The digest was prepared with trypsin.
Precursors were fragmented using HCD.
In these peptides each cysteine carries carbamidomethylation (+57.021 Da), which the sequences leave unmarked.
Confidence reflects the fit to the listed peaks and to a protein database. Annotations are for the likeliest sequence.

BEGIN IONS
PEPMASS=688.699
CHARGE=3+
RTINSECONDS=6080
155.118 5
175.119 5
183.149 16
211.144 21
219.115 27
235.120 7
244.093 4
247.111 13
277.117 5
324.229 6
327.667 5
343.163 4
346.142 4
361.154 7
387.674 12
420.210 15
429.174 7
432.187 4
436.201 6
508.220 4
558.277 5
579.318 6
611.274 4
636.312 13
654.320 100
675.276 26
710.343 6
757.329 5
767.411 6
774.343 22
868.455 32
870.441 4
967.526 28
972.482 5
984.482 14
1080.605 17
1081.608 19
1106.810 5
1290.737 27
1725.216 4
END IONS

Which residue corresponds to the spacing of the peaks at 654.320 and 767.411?
The gap is 113.091, which matches leucine or isoleucine (L/I), residue mass 113.084.

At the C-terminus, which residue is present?
Lysine (K)

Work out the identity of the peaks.
420.21  y4
654.32  y6 +PH
327.67  y6(2+)
767.41  y7 +I
868.46  y8 +T
967.53  y9 +V
1080.61  y10 +I
1290.74  y12 +PL
247.11  b2 +M(ox)V
361.15  b3 +N
432.19  b4 +A
675.28  b6 +NE
774.34  b7 +V
984.48  b9 +PL
636.31  y6-H2O
611.27  b6-CH4SO
710.34  b7-CH4SO
757.33  b7-NH3
219.12  a2
183.15  internal PL-CO
211.14  internal PL
235.12  internal PH
244.09  internal NE
324.23  internal PLI
343.16  internal NEV
429.17  internal NANE
1081.61  y10 13C

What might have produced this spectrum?
M(ox)VNANEVPLIVTIPHSGEK
Certainty: secure

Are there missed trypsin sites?
None were missed.

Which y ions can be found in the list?
y4, y6, y7, y8, y9, y10 and y12.